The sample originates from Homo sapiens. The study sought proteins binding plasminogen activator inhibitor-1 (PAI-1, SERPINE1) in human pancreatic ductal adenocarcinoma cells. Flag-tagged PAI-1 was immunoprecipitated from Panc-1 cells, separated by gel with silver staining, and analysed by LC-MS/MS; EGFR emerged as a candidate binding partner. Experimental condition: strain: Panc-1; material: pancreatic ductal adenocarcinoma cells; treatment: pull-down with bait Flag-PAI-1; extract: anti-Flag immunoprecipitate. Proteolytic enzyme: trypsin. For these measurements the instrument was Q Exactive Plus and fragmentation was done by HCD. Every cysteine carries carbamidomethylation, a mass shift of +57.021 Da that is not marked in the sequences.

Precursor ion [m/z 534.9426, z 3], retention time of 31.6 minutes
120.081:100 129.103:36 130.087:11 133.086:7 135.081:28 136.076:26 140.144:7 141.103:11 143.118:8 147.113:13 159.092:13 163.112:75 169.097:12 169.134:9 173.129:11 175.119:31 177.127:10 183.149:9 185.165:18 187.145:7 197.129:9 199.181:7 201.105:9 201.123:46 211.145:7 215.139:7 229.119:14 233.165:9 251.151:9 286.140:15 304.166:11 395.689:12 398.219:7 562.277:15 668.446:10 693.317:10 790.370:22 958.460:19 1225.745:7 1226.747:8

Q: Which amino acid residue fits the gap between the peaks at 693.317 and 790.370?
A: The gap is 97.053, which matches proline (P), residue mass 97.053.

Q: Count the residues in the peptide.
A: Number of residues: 15.

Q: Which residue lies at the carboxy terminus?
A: R, arginine.

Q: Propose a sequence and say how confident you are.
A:
1) DLGVFIPAPMAQGMR [very strong, 99%]

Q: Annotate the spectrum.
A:
175.119 y1
562.277 y5
693.317 y6
790.370 y7
395.689 y7^2
958.460 y9
229.119 b2
286.140 b3
201.123 a2
141.103 int. PA-28
169.097 int. PA
183.149 int. IP-28
211.145 int. IP
304.166 int. GVF
120.081 imm. F

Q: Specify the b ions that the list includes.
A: b2 and b3.